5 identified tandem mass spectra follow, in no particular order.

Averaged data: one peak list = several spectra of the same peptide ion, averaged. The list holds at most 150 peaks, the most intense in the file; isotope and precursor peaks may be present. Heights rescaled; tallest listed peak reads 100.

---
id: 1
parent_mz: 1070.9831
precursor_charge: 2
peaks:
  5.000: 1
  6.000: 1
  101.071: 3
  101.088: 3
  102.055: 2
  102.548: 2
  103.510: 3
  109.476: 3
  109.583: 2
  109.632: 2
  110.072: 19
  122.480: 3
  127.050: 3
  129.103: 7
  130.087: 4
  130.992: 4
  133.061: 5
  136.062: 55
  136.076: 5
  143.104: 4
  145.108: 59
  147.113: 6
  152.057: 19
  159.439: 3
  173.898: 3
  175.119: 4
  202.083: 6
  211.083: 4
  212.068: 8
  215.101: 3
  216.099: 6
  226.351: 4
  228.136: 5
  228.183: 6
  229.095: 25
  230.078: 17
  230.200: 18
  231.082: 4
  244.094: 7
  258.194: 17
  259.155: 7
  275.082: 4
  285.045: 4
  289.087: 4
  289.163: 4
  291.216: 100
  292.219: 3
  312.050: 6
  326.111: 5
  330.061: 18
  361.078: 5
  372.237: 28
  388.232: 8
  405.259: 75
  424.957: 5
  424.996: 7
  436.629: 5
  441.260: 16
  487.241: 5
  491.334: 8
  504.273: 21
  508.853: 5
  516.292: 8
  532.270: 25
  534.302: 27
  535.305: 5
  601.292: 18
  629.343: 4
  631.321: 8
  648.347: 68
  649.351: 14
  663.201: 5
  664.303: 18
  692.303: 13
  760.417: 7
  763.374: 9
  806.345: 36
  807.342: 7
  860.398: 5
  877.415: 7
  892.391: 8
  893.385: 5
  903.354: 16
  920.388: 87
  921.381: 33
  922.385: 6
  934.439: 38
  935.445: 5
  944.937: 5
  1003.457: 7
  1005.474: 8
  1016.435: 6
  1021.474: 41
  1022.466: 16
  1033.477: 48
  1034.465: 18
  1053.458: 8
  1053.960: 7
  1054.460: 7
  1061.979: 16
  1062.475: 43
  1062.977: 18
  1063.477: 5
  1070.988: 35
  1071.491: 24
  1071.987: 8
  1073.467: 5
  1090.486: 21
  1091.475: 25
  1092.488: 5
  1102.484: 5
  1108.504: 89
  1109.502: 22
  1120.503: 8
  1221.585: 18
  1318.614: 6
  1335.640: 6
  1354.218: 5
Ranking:
#1 (itraq4)-LNC(cam)C(cam)NNISSGNDNENK(itraq4), 0.99
Calculated mass: 2139.9517 Da
Cleavages seen: 15 of 15
Residues the ladder does not order: none
Assignments:
102.055  imm. E
145.108  intact tag
202.083  internal ND-CO
216.099  internal NE-CO
228.136  internal NI
229.095  internal NN
230.078  internal ND
230.200  a1
231.082  internal ND 13C
244.094  internal NE
258.194  b1
275.082  internal NC(cam)
291.216  y1
292.219  y1 13C
372.237  b2
388.232  y2-NH3
405.259  y2
504.273  a3
516.292  y3-H2O
532.270  b3
534.302  y3
535.305  y3 13C
631.321  y4-NH3
648.347  y4
649.351  y4 13C
664.303  a4
692.303  b4
763.374  y5
806.345  b5
807.342  b5 13C
860.398  y6-NH3
877.415  y6
892.391  a6
893.385  a6 13C
903.354  b6-NH3
920.388  b6
921.381  b6 13C
922.385  b6 13C2
934.439  y7
935.445  y7 13C
1003.457  y8-H2O
1005.474  a7
1021.474  y8
1022.466  y8 13C
1033.477  b7
1034.465  b7 13C
1061.979  precursor-H2O++
1062.475  precursor-NH3++
1062.977  precursor-NH3++ 13C
1063.477  precursor-NH3++ 13C2
1070.988  precursor++
1071.491  precursor++ 13C
1071.987  precursor++ 13C2
1090.486  y9-H2O
1091.475  y9-NH3
1092.488  y9-NH3 13C
1102.484  b8-H2O
1108.504  y9
1109.502  y9 13C
1120.503  b8
1221.585  y10
1318.614  y11-NH3
1335.640  y11

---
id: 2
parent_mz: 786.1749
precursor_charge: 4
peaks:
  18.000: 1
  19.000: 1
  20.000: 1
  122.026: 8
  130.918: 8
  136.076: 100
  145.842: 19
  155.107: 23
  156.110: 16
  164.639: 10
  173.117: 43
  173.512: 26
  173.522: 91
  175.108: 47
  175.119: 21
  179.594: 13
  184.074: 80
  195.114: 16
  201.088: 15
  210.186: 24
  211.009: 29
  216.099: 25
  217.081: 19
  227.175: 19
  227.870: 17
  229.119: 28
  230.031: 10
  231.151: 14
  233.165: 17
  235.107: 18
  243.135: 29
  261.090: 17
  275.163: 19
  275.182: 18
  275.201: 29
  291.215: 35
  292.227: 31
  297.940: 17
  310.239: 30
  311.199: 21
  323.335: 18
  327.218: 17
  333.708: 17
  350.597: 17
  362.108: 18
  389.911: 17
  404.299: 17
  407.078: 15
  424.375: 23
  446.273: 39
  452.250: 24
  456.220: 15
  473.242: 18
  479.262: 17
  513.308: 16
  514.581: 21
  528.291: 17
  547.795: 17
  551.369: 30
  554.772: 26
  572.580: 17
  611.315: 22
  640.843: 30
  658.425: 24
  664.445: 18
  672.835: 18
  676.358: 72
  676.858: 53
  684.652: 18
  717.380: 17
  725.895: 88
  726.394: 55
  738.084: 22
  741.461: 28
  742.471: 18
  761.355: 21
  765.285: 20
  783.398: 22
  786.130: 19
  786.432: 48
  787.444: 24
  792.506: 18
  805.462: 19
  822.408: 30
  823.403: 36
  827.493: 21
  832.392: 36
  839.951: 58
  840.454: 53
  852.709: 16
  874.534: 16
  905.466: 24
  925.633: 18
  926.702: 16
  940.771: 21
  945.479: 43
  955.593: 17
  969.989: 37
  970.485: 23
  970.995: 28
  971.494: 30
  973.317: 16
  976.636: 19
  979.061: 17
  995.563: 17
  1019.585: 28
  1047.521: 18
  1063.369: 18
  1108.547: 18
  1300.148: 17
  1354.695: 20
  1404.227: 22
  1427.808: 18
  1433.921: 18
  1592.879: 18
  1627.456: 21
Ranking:
#1 (itraq4)-LEDYSK(itraq4)ANAAVVEMELATLM(ox)VIGTLR, 0.90
Calculated mass: 3140.6705 Da
Cleavages seen: 11 of 25
Residues the ladder does not order: L1-A9, V12-E13, L16-A17, T18-L19, V21-I22, G23-L25
Assignments:
136.076  imm. Y
175.119  y1
446.273  y4
640.843  b9++
658.425  y6
676.358  b10++
676.858  b10++ 13C
717.380  b11-NH3++
725.895  b11++
726.394  b11++ 13C
741.461  y7-CH4SO
742.471  y7-CH4SO 13C
805.462  y7
839.951  b13++
840.454  b13++ 13C
905.466  b14++
955.593  y9-CH4SO
969.989  b15++
970.485  b15++ 13C
970.995  b15++ 13C2
971.494  b15++ 13C3
1019.585  y9

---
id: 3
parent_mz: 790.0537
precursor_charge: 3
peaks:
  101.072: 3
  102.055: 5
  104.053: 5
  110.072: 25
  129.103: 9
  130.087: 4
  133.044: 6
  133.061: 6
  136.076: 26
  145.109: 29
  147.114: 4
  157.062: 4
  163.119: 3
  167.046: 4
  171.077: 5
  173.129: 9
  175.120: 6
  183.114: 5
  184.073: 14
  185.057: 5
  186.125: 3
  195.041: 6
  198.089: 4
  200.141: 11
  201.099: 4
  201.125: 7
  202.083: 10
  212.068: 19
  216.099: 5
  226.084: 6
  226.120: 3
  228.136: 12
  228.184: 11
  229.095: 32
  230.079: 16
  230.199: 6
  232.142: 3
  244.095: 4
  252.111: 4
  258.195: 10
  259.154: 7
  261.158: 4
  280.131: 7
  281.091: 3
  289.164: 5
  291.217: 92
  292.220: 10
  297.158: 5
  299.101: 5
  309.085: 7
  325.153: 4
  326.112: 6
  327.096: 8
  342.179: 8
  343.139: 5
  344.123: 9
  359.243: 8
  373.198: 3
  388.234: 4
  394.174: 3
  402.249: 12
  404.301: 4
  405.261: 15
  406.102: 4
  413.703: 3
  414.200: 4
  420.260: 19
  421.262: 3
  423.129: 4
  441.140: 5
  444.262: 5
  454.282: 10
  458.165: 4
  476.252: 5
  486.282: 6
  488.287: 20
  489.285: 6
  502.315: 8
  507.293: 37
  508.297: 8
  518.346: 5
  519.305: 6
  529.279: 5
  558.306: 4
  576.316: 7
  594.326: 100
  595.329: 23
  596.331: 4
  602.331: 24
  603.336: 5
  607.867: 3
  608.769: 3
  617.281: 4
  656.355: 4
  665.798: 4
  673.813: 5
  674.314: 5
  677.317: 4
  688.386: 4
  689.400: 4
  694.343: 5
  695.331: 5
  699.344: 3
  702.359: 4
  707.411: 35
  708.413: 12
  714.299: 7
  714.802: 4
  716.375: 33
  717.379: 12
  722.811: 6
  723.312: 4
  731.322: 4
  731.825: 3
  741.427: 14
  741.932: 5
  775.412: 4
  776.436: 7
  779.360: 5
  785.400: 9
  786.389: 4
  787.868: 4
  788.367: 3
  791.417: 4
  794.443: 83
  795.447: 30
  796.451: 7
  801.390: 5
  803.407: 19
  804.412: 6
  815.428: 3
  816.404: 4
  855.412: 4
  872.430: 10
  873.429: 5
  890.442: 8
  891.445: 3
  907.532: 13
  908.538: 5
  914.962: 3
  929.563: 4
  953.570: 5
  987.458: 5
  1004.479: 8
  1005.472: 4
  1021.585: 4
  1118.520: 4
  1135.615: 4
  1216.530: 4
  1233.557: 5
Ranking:
#1 (itraq4)-LTENNSSNNDNNLSISSEK(itraq4), 0.99
Calculated mass: 2367.1394 Da
Cleavages seen: 17 of 18
Residues the ladder does not order: none
Assignments:
102.055  imm. E
145.109  intact tag
173.129  internal LS-CO
183.114  internal LS-H2O
184.073  internal NS-H2O
200.141  internal NL-CO
201.099  internal NN-CO
201.125  internal LS
202.083  internal NS
216.099  internal EN-CO
226.084  internal EN-H2O
228.136  internal NL
229.095  internal NN
230.079  internal ND
230.199  a1
244.095  internal EN
258.195  b1
291.217  y1
292.220  y1 13C
342.179  internal NNL
344.123  internal NND
359.243  b2
402.249  y2-H2O
420.260  y2
421.262  y2 13C
458.165  internal NNDN
488.287  b3
489.285  y3-H2O
507.293  y3
508.297  y3 13C
576.316  y4-H2O
594.326  y4
595.329  y4 13C
596.331  y4 13C2
602.331  b4
603.336  b4 13C
688.386  a5
689.400  y5-H2O
699.344  b5-NH3
707.411  y5
708.413  y5 13C
716.375  b5
717.379  b5 13C
775.412  a6
776.436  y6-H2O
785.400  b6-H2O
794.443  y6
795.447  y6 13C
796.451  y6 13C2
803.407  b6
804.412  b6 13C
872.430  b7-H2O
873.429  b7-H2O 13C
890.442  b7
891.445  b7 13C
907.532  y7
908.538  y7 13C
987.458  b8-NH3
1004.479  b8
1005.472  b8 13C
1118.520  b9
1135.615  y9
1216.530  b10-NH3
1233.557  b10

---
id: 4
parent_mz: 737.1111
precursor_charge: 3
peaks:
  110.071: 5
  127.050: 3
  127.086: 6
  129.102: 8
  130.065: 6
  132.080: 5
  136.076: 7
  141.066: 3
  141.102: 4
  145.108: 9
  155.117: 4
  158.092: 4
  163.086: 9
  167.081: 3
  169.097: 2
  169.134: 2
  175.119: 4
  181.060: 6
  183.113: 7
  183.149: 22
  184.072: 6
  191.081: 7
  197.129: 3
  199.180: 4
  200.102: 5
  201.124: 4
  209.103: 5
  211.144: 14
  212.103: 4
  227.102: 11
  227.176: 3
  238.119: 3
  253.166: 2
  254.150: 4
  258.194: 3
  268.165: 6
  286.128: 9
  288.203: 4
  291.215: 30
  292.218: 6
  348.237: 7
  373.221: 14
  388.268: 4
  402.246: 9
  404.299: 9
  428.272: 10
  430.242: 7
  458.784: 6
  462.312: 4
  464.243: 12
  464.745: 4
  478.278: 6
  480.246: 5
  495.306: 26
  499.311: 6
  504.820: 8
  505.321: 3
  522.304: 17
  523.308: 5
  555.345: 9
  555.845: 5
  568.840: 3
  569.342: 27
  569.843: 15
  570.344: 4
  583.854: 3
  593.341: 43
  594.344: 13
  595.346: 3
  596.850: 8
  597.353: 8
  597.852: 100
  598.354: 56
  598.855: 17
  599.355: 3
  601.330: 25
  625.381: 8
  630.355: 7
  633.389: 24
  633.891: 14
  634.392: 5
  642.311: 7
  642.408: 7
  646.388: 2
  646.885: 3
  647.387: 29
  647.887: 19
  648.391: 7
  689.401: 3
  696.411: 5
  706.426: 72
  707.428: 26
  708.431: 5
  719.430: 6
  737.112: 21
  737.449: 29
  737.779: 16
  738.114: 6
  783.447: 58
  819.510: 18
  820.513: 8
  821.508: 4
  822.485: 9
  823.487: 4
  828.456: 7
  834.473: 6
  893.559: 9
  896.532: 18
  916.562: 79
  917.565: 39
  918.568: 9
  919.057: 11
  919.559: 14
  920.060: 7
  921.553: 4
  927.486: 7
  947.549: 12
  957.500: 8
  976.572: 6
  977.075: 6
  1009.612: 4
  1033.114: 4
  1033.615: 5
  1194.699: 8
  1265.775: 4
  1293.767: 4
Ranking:
#1 (itraq4)-IDLRPVLGEGVPILASFLR, 0.99
Calculated mass: 2208.3116 Da
Cleavages seen: 13 of 18
Residues the ladder does not order: L3-R4, P5-G8, S16-F17
Assignments:
145.108  intact tag
158.092  y1-NH3
169.134  internal PV-CO
175.119  y1
183.149  internal PI-CO
197.129  internal PV
199.180  internal IL-CO
211.144  internal PI
227.176  internal IL
254.150  internal GVP
258.194  b1
288.203  y2
373.221  b2
458.784  y8++
499.311  y9-H2O++
504.820  b8++
505.321  b8++ 13C
522.304  y4
523.308  y4 13C
569.342  b9++
569.843  b9++ 13C
570.344  b9++ 13C2
593.341  y5
594.344  y5 13C
595.346  y5 13C2
597.852  b10++
598.354  b10++ 13C
598.855  b10++ 13C2
599.355  b10++ 13C3
625.381  b4-NH3
642.408  b4
647.387  b11++
647.887  b11++ 13C
648.391  b11++ 13C2
689.401  y6-NH3
706.426  y6
707.428  y6 13C
708.431  y6 13C2
737.112  precursor+++
737.449  precursor+++ 13C
737.779  precursor+++ 13C2
738.114  precursor+++ 13C3
819.510  y7
820.513  y7 13C
821.508  y7 13C2
916.562  y8
917.565  y8 13C
918.568  y8 13C2
919.057  y17++
919.559  y17++ 13C
920.060  y17++ 13C2
976.572  y18++
977.075  y18++ 13C
1194.699  b10
1265.775  a11
1293.767  b11

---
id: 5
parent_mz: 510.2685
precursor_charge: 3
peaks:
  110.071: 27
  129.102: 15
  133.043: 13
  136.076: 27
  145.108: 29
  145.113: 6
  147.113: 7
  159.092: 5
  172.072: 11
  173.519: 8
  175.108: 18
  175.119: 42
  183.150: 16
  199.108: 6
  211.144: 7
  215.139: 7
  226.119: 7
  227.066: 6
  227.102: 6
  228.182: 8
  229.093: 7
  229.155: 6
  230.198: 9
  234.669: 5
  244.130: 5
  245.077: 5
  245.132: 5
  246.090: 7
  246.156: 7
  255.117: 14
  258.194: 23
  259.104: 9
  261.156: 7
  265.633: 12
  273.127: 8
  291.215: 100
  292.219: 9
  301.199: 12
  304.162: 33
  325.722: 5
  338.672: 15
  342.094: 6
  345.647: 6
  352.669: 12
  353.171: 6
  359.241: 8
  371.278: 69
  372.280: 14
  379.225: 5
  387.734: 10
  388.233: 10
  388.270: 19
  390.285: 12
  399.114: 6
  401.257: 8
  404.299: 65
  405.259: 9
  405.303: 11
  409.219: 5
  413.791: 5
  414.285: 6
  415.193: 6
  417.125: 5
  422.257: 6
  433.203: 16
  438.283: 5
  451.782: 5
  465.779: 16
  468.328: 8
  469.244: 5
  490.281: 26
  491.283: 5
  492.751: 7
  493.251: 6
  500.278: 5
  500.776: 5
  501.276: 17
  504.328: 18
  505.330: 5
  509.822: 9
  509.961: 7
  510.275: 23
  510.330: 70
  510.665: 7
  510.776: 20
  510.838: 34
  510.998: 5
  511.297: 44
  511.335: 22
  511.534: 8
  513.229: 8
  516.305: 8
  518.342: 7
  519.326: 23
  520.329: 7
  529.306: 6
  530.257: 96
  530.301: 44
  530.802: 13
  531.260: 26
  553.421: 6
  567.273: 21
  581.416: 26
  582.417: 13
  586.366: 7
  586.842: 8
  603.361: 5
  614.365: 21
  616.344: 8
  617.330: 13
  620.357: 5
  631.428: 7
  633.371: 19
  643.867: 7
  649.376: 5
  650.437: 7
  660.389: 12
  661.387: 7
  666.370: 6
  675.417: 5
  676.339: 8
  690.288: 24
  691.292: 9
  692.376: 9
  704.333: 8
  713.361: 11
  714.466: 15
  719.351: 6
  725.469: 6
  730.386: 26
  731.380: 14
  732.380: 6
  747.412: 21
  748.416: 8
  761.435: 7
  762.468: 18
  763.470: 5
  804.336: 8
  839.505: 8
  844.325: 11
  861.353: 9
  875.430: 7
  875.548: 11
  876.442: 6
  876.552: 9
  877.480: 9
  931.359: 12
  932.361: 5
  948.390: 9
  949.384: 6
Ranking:
#1 (itraq4)-LLPLSGNC(cam)PEER, 0.99
Calculated mass: 1527.7837 Da
Cleavages seen: 11 of 11
Residues the ladder does not order: none
Assignments:
133.043  imm. C(cam)
145.108  intact tag
175.119  y1
230.198  a1
258.194  b1
259.104  internal SGN
265.633  y4++
304.162  y2
345.647  y5++
371.278  b2
372.280  b2 13C
415.193  y3-H2O
433.203  y3
468.328  b3
469.244  internal PLSGN
510.275  precursor+++
513.229  y4-NH3
530.257  y4
531.260  y4 13C
553.421  a4
581.416  b4
582.417  b4 13C
650.437  b5-H2O
690.288  y5
691.292  y5 13C
725.469  b6
804.336  y6
839.505  b7
844.325  y7-NH3
861.353  y7
931.359  y8-NH3
932.361  y8-NH3 13C
948.390  y8
949.384  y8 13C

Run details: Sample from Plasmodium falciparum. The peptide ions were fragmented by HCD.